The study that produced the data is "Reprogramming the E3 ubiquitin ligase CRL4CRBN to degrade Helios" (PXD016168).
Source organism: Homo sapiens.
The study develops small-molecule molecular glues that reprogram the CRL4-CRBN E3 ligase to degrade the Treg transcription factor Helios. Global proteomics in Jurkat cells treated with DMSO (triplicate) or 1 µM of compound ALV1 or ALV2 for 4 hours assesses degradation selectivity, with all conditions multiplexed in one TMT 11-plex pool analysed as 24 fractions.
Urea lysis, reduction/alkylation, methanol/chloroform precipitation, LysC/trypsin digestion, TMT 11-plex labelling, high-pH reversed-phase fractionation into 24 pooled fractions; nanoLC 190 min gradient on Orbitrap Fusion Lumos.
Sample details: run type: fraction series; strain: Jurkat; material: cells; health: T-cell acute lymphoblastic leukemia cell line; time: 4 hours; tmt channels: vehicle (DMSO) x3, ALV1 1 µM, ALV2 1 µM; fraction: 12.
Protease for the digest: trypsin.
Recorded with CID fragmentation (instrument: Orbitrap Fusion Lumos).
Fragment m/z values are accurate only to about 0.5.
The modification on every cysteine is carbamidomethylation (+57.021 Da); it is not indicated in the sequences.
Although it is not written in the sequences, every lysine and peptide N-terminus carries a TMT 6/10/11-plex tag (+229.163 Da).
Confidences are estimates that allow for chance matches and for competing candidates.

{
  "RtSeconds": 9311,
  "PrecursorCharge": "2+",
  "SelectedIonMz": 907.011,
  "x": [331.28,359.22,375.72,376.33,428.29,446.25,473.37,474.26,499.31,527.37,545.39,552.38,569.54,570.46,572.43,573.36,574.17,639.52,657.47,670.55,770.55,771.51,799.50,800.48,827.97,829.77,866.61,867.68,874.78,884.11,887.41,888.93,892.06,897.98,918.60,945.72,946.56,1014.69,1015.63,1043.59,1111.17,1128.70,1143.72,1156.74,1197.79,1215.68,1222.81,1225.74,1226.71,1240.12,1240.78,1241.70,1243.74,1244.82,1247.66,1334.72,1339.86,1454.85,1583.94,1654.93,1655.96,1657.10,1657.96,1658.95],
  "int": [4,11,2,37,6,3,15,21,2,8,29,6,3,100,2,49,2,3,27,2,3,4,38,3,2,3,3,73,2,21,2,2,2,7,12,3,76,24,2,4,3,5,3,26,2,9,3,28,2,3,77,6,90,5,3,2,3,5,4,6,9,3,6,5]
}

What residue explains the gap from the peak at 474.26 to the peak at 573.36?
Gap: 99.10 | Match: valine (V) | Residue mass: 99.07

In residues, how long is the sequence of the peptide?
Residue count: 12.

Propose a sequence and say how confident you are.
ES(fo)VPEFPLSPPK
Match confidence: 0.90

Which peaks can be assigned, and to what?
a1 = 331.28, b1 = 359.22, y1 = 376.33, a2 = 446.25, y2 = 473.37, b2 = 474.26, a3 = 545.39, y3-H2O = 552.38, y3 = 570.46, b3 = 573.36, b3 isotope = 574.17, y4-H2O = 639.52, y4 = 657.47, y5 = 770.55, a5 = 771.51, b5 = 799.50, b5 isotope = 800.48, y6 = 867.68, precursor-H2O 2+ = 897.98, a6 = 918.60, b6 = 946.56, y7 = 1014.69, b7 = 1043.59, a8 = 1128.70, y8 = 1143.72, b8 = 1156.74, a9 = 1215.68, y9-H2O = 1222.81, b9-H2O = 1225.74, y9 = 1240.78, y9 isotope = 1241.70, b9 = 1243.74, b9 isotope = 1244.82, y10 = 1339.86, y11 = 1454.85

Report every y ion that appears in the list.
y1, y2, y3, y4, y5, y6, y7, y8, y9, y10 and y11.